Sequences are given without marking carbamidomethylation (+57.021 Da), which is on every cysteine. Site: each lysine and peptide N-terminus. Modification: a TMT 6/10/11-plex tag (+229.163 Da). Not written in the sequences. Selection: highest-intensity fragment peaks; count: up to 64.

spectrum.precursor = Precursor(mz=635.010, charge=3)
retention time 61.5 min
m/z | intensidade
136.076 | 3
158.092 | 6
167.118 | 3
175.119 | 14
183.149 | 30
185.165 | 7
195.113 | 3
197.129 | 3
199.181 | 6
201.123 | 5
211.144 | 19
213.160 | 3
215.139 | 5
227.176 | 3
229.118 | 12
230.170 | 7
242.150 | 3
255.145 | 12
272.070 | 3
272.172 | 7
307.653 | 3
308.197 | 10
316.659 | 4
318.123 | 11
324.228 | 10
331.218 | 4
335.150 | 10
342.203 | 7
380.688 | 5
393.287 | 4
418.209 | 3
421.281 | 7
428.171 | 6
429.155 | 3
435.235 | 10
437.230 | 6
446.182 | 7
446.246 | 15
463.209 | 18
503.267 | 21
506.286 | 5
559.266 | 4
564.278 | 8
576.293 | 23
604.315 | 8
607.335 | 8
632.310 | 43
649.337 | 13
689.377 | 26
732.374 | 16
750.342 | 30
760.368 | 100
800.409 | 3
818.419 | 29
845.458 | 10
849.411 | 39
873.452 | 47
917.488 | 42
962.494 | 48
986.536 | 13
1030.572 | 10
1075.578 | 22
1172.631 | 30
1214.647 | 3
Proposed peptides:
1) TDGEQLIVEILQCR, probability 99%
Molecular formula: C78[13C]4H140N21[15N]O27S; Monoisotopic mass: 1902.0084 Da; Intensity explained: 60%; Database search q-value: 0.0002; Protein match: Protein piccolo (Pclo, Q9JKS6); Organism: Rattus norvegicus; Residues the ladder does not order: none
Marked peaks: y1-17 at 158.09, y1 at 175.12, internal-IV-28 at 185.17, internal-LI-28 at 199.18, internal-VE-28 at 201.12, internal-IV at 213.16, internal-LI at 227.18, internal-VE at 229.12, intact tag at 230.17, internal-QL at 242.15, y2-17 at 318.12, b1 at 331.22, y2 at 335.15, internal-IVE at 342.20, y3-17 at 446.18, b2 at 446.25, y3 at 463.21, b3 at 503.27, y4-17 at 559.27, y4 at 576.29, a4 at 604.32, b4 at 632.31, y5 at 689.38, a5 at 732.37, b5 at 760.37, y6-18 at 800.41, y6 at 818.42, a6 at 845.46, b6 at 873.45, y7 at 917.49, b7 at 986.54, y8 at 1030.57, b9 at 1214.65

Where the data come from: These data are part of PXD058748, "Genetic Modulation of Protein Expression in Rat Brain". Taxonomy: Rattus norvegicus. Sample conditions: material: whole brain. The sample was digested using trypsin. Peptides were fragmented with HCD and the spectra were recorded on Orbitrap Fusion.